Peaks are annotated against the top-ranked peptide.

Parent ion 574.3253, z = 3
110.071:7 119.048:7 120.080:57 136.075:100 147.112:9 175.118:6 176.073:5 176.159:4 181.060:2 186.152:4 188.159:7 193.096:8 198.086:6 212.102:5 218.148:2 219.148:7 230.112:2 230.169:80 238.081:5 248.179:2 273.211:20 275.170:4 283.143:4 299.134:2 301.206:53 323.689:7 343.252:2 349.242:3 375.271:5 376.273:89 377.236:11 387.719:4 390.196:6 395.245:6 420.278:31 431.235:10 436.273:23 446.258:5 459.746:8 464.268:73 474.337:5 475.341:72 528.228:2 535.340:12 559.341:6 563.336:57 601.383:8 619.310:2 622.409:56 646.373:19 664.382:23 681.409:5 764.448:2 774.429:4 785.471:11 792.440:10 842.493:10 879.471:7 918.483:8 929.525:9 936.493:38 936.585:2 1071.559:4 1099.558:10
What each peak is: 376.273 -> y1 +K(tmt), 475.341 -> y2 +V, 622.409 -> y3 +F, 785.471 -> y4 +Y, 842.493 -> y5 +G, 929.525 -> y6 +S, 301.206 -> b1 +(tmt)-A, 464.268 -> b2 +Y, 563.336 -> b3 +V, 664.382 -> b4 +T, 792.440 -> b5 +Q, 879.471 -> b6 +S, 936.493 -> b7 +G, 1099.558 -> b8 +Y, 446.258 -> b2-H2O, 646.373 -> b4-H2O, 774.429 -> b5-H2O, 918.483 -> b7-H2O, 273.211 -> a1, 436.273 -> a2, 535.340 -> a3, 764.448 -> a5, 1071.559 -> a8, 212.102 -> internal TQ-H2O, 230.112 -> internal TQ, 120.080 -> imm F, 136.075 -> imm Y, 230.169 -> intact tag
Possible peptides: {"(tmt)-AYVTQSGYFVK(tmt)": "confident"}
Explained intensity: 80%; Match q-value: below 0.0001; From protein: ADP-ribosylhydrolase ARH1 (Adprh, Q02589); Protein's organism: Rattus norvegicus

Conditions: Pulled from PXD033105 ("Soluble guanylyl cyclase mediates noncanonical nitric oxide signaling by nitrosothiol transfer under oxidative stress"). The study's record names Mus musculus and Rattus norvegicus. The proteins had been digested by trypsin. Source instrument: Q Exactive HF.